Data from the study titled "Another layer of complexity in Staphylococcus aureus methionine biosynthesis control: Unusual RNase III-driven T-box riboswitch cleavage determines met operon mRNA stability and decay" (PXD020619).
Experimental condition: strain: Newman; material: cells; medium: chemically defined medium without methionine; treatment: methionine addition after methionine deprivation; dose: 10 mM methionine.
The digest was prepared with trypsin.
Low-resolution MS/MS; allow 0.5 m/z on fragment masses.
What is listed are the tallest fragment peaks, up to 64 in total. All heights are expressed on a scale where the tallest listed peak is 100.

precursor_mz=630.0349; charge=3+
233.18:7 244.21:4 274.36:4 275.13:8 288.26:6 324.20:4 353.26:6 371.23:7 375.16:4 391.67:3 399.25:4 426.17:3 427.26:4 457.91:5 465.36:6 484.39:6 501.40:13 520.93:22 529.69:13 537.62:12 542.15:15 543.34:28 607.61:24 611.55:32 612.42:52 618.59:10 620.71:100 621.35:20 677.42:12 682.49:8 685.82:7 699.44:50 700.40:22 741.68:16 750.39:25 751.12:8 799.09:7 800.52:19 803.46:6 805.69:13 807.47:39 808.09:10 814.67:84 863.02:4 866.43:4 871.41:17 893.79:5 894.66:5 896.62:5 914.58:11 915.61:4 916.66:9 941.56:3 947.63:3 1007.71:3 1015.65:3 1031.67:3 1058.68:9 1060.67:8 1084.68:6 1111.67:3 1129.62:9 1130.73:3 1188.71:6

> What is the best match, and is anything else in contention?
FIKESIQTLKPVNDKK, probability 99%

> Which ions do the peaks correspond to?
233.18 [a2+]; 275.13 [y2+]; 371.23 [b3-H2O+]; 543.34 [y14+++]; 685.82 [y12++]; 750.39 [y13++ or b13++]; 805.69 [y14-H2O++]; 807.47 [b14++]; 814.67 [y14++]; 871.41 [b15++ or y15++]; 941.56 [y8+]; 947.63 [b8+]; 1060.67 [b9+]; 1188.71 [b10+]

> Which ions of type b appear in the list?
b8, b9, b10 and b14.

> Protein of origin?
5-methyltetrahydrofolate-homocysteine methyltransferase (metH, A0A0H3KAS5), residues 277 to 292.

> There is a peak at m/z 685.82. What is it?
Identity of m/z 685.82: y12++ - the last 12 residues (SIQTLKPVNDKK), charge 2+.

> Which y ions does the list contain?
y2, y8, y12 and y14.